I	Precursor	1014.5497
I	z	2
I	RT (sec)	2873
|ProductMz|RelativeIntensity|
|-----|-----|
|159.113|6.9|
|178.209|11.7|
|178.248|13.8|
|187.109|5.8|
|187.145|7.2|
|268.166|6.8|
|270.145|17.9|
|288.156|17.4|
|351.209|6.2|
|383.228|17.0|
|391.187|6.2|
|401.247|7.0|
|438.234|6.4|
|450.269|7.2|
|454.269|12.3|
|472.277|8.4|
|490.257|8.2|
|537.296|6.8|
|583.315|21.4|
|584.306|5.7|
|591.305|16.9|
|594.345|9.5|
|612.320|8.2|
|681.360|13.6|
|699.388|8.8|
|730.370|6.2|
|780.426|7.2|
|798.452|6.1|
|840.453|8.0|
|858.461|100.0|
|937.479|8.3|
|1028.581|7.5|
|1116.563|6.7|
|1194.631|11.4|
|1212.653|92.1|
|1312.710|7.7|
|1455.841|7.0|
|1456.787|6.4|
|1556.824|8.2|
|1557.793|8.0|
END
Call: SVTLATGSVPSGLPGLTVDEK - firm
Modifications: none | Elemental formula: C88H150N22O32 | Calculated mass: 2027.0787 Da | Precursor error: +3.1 ppm | Share of listed intensity explained: 70% | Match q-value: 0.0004 | Neutral mass: 2027.085 Da
Labelled peaks: 159.113 is a2+; 187.109 is b2+; 268.166 is int. GLP; 270.145 is b3-H2O+; 288.156 is b3+; 383.228 is b4-H2O+; 391.187 is y3+; 401.247 is b4+; 454.269 is b5-H2O+; 472.277 is b5+; 490.257 is y4+; 583.315 is int. PGLTVD; 591.305 is y5+; 798.452 is b9-H2O+; 840.453 is y8-H2O+; 858.461 is y8+; 1028.581 is y10+; 1194.631 is y12-H2O+; 1212.653 is y12+; 1556.824 is y16+

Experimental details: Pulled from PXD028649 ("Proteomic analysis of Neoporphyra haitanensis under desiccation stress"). Sample from Pyropia haitanensis. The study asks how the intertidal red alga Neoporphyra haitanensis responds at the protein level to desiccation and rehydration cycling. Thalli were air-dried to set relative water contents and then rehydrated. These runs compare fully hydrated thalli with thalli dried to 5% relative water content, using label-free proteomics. Sample conditions: material: thalli; treatment: desiccation to 5% relative water content. Digestion protease: trypsin. Precursors were fragmented using HCD; instrument: Orbitrap Fusion Lumos.